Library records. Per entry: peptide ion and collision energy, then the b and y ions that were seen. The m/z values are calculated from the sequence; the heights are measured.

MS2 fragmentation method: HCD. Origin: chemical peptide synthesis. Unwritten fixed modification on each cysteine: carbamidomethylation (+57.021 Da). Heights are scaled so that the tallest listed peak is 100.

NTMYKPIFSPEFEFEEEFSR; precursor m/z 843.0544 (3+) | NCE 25
175.119	12	y1
262.151	18	y2
409.219	28	y3
472.211	11	y7²⁺
538.262	29	y4
610.267	13	y9²⁺
654.818	6	b11²⁺
667.305	54	y5
723.315	100	y11²⁺
728.352	6	b12²⁺
796.347	62	y6
943.416	87	y7
1072.458	33	y8
1082.534	69	b9
1219.527	34	y9
1308.629	14	b11
1348.569	11	y10
1445.622	24	y11

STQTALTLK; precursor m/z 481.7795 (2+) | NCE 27
147.113	11	y1
189.087	50	b2
260.197	9	y2
317.146	4	b3
361.245	23	y3
387.740	19	y7²⁺
418.193	4	b4
438.263	11	y8²⁺
474.329	13	y4
489.230	2	b5
545.366	27	y5
646.413	92	y6
774.472	100	y7
816.446	2	b8
875.520	3	y8

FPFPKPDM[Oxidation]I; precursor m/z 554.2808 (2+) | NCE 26
132.102	4	y1
245.128	64	b2
279.137	6	y2
358.686	4	y6²⁺
392.197	23	b3
394.164	1	y3
432.220	21	y7²⁺
480.747	84	y8²⁺
488.733	13	b8²⁺
491.217	19	y4
617.345	3	b5
619.312	5	y5
714.397	1	b6
716.365	100	y6
829.424	9	b7
863.433	53	y7
960.486	12	y8
976.460	6	b8

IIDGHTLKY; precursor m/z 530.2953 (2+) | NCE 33
182.081	31	y1
227.175	27	b2
310.176	23	y2
331.187	2	y5²⁺
342.202	4	b3
359.698	5	y6²⁺
417.211	13	y7²⁺
423.260	5	y3
439.758	2	b8²⁺
473.753	23	y8²⁺
536.283	7	b5
637.330	32	b6
661.367	9	y5
718.388	23	y6
750.414	8	b7
833.415	100	y7
878.509	3	b8
946.499	38	y8

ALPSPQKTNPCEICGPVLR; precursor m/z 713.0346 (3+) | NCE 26
175.119	5	y1
185.128	15	b2
282.181	2	b3
288.203	1	y2
351.192	4	y6²⁺
369.213	2	b4
407.734	4	y7²⁺
484.324	7	y4
541.346	22	y5
552.270	1	y9²⁺
600.797	34	y10²⁺
662.322	2	b12²⁺
701.376	35	y6
772.390	6	y13²⁺
814.460	16	y7
836.419	2	y14²⁺
884.945	100	y15²⁺
928.461	22	y16²⁺
937.510	10	b9
943.503	12	y8
976.988	80	y17²⁺
1200.586	8	y10
1415.677	2	y12